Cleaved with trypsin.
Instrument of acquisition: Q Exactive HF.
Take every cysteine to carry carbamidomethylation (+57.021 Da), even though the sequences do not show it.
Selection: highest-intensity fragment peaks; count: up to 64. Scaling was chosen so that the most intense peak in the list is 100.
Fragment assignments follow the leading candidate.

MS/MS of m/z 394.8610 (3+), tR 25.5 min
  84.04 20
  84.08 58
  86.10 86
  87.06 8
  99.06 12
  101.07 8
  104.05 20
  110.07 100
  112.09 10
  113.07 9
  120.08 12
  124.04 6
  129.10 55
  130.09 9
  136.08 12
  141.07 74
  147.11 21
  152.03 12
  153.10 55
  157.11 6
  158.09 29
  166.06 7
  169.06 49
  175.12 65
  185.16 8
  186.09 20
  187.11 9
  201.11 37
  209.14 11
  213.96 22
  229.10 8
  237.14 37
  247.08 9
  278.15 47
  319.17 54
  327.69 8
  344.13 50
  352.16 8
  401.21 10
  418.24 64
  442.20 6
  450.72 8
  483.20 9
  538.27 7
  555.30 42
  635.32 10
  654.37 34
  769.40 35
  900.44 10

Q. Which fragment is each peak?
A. 87.06 = imm. N, 104.05 = imm. M, 110.07 = imm. H, 112.09 = imm. R-NH3, 157.11 = y_1-H2O, 158.09 = a_2, 169.06 = b_2-NH3, 175.12 = y_1, 186.09 = b_2, 201.11 = int. PM-CO, 209.14 = int. VH-CO, 229.10 = int. PM, 237.14 = int. VH, 247.08 = int. MD, 278.15 = y_5 2+, 319.17 = y_3, 327.69 = y_6 2+, 344.13 = int. PMD, 352.16 = int. DVH, 401.21 = y_4-NH3, 418.24 = y_4, 450.72 = y_8 2+, 483.20 = int. MDVH, 538.27 = y_5-NH3, 555.30 = y_5, 654.37 = y_6, 769.40 = y_7, 900.44 = y_8

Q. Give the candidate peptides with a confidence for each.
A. ANPMDVHVGSR
Chance of being right: 99%

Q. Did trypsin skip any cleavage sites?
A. None were missed.